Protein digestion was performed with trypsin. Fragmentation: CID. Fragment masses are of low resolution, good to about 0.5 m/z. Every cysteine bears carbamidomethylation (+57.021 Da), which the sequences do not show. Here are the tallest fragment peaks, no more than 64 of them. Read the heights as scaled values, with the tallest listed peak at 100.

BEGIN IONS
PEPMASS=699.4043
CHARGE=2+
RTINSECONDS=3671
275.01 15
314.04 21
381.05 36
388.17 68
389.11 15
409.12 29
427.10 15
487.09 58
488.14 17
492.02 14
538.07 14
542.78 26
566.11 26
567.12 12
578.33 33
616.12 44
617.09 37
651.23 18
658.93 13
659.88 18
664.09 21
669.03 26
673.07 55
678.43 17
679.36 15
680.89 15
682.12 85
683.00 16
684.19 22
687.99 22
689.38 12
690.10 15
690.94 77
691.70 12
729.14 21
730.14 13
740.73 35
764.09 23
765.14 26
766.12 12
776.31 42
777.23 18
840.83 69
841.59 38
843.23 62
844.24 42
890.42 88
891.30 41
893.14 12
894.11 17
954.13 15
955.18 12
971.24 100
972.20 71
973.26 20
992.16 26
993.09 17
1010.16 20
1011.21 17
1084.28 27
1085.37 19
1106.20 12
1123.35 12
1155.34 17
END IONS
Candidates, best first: {"ELAIQNLEVLQK": "secure, 99%"}
Modified residues: none
Molecular formula: C62H108N16O20
Error: +1.0 ppm
Matched intensity: 49%
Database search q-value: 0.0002
What each peak is:
971.24,y8
972.20,y8 iso1
388.17,y3
843.23,y7
487.09,y4
616.12,y5
844.24,y7 iso1
578.33,y10++
409.12,b4-H2O
1084.28,y9
669.03,b6
542.78,y9++
992.16,b9-H2O
765.14,b7-NH3
764.09,b7-H2O
729.14,y6
314.04,b3
1010.16,b9
1085.37,y9 iso1
651.23,b6-H2O
488.14,y4 iso1
1155.34,y10
993.09,b9-H2O iso1
427.10,b4
275.01,y2
389.11,y3 iso1
690.10,precursor-H2O++
538.07,b5-NH3
893.14,b8-H2O
1123.35,b10
766.12,b7-NH3 iso1